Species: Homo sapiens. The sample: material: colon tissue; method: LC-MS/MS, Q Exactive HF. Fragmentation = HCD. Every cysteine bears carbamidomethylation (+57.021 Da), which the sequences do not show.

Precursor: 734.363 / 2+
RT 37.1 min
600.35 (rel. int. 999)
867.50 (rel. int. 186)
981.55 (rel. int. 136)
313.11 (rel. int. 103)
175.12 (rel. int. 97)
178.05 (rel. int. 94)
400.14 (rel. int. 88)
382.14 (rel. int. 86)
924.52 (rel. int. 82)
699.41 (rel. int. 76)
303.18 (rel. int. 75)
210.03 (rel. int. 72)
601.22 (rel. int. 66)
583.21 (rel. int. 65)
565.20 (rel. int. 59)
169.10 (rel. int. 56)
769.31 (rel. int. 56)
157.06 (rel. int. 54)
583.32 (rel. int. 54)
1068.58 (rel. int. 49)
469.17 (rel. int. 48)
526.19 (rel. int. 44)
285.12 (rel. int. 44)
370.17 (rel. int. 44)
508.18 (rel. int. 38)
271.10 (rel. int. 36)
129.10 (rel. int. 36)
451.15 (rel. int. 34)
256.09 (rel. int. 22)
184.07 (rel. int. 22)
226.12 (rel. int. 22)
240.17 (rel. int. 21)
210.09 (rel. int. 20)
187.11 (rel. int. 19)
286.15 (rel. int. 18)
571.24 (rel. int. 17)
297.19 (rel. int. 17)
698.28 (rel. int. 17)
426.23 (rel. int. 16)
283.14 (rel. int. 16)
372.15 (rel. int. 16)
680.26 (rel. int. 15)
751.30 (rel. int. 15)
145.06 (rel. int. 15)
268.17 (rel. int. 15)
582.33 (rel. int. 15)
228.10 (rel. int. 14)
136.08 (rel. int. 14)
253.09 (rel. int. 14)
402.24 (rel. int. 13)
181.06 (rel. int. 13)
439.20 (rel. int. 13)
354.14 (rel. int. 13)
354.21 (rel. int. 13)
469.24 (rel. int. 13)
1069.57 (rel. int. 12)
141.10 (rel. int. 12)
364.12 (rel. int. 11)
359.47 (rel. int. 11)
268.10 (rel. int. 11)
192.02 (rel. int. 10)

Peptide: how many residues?
Length: 16 residues.

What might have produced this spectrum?
1. [Gln->pyro-Glu]-QSGGSSGGPAVPTVQR (prob. 0.99)

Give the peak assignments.
* 175.12 = y1
* 303.18 = y2
* 402.24 = y3
* 600.35 = y5
* 699.41 = y6
* 867.50 = y8
* 924.52 = y9
* 981.55 = y10
* 1068.58 = y11
* 256.09 = b3
* 313.11 = b4
* 400.14 = b5
* 601.22 = b8
* 698.28 = b9
* 769.31 = b10
* 286.15 = y2-NH3
* 582.33 = y5-H2O
* 583.32 = y5-NH3
* 181.06 = b2-H2O
* 382.14 = b5-H2O
* 469.17 = b6-H2O
* 526.19 = b7-H2O
* 583.21 = b8-H2O
* 680.26 = b9-H2O
* 751.30 = b10-H2O
* 228.10 = a3
* 285.12 = a4
* 372.15 = a5
* 141.10 = internal PA-CO
* 145.06 = internal SG
* 169.10 = internal PA
* 226.12 = internal GPA
* 268.17 = internal PAV
* 283.14 = internal GGPA
* 426.23 = internal PTVQ

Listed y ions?
y1, y2, y3, y5, y6, y8, y9, y10 and y11.

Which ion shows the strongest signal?
Assignment for m/z 600.35: y5, i.e. the last 5 residues (PTVQR), charge 1+.

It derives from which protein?
Staphylococcal nuclease domain-containing protein 1 (SND1, Q7KZF4), residues 6 to 21.